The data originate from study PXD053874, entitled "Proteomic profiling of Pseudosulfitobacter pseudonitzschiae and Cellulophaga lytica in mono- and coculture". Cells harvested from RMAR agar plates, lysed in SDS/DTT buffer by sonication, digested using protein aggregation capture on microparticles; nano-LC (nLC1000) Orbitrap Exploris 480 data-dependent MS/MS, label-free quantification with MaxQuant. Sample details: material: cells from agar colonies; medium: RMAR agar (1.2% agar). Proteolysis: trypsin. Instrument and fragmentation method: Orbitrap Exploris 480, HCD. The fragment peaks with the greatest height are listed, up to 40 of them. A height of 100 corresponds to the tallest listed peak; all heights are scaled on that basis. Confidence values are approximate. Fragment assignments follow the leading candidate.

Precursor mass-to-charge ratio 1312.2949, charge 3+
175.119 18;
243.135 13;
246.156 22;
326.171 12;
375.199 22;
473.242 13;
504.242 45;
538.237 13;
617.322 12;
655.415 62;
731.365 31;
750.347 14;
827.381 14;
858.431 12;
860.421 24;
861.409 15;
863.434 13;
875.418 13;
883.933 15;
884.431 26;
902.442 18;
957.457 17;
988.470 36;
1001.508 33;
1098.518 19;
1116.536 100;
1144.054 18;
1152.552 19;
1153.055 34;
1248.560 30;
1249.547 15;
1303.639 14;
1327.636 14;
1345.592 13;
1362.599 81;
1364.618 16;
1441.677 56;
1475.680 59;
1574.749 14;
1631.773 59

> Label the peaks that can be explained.
175.119 [y1 +R], 246.156 [y2 +A], 375.199 [y3 +E], 504.242 [y4 +E], 617.322 [y5 +I], 731.365 [y6 +N], 988.470 [y8 +QE], 1248.560 [y10 +ME], 1362.599 [y11 +N], 1475.680 [y12 +I], 1574.749 [y13 +V], 1631.773 [y14 +G], 243.135 [b2 +EL], 902.442 [b8], 1001.508 [b9 +V], 1116.536 [b10 +D], 1327.636 [b12 +PN], 1441.677 [b13 +N], 827.381 [b15(2+) +PD], 957.457 [b17(2+) +LF], 1152.552 [b20(2+) +YNI], 884.431 [b8-H2O], 1098.518 [b10-H2O], 875.418 [b16-NH3(2+)], 326.171 [internal PDL], 473.242 [internal PDLF], 750.347 [internal PDLFYN], 1153.055 [b20(2+) M+1]

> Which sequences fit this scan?
ELMAEATRVDPNNPDLFYNIGVINMEQENIEEAR
Estimated confidence: 0.99
Lower-ranked matches: n/a

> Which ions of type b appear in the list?
b2, b8, b9, b10, b12, b13, b15, b17 and b20.

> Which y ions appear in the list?
y1, y2, y3, y4, y5, y6, y8, y10, y11, y12, y13 and y14.